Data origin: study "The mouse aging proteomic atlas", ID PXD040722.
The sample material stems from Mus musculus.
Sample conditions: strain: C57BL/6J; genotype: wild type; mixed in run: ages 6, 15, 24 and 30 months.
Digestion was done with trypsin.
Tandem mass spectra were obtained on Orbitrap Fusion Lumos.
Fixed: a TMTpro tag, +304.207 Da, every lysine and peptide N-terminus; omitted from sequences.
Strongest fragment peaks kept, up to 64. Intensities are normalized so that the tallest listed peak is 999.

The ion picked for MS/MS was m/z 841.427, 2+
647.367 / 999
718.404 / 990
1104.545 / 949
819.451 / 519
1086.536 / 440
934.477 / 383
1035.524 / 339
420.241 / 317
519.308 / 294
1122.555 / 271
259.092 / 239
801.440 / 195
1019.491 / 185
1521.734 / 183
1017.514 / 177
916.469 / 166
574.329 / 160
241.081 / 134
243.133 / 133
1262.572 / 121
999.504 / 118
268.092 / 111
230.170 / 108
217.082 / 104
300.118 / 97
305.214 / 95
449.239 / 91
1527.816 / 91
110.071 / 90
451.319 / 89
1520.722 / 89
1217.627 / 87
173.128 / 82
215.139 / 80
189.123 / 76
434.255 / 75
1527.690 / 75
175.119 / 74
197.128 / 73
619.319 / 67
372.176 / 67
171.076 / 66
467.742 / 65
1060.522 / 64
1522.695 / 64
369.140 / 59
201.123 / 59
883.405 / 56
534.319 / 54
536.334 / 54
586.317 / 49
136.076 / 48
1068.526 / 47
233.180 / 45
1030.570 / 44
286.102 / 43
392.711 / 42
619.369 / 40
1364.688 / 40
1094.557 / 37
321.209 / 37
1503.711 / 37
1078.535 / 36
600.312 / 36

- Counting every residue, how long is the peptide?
  The peptide has 13 residues.

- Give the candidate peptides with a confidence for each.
  DVQATDTSIEELG, 99%

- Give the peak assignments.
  {"internal-SI-CO": 173.128, "y2": 189.123, "internal-SI": 201.123, "internal-IE-CO": 215.139, "internal-TD": 217.082, "internal-EE-H2O": 241.081, "internal-IE": 243.133, "internal-EE": 259.092, "tag ion": 305.214, "internal-IEE": 372.176, "b1": 420.241, "b2": 519.308, "a3": 619.369, "b3": 647.367, "b4": 718.404, "b5-H2O": 801.440, "b5": 819.451, "b6-H2O": 916.469, "b6": 934.477, "b7-H2O": 1017.514, "b7": 1035.524, "a8": 1094.557, "b8-H2O": 1104.545, "b8": 1122.555, "b9-H2O": 1217.627, "b10": 1364.688}

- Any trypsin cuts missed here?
  No missed cleavages.

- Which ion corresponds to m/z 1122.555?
  The m/z 1122.555 peak is b8, meaning the first 8 residues (DVQATDTS), charge 1+.

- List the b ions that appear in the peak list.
  b1, b2, b3, b4, b5, b6, b7, b8 and b10.

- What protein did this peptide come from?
  Stomatin-like protein 2, mitochondrial (Stoml2, Q99JB2), residues 336 to 348.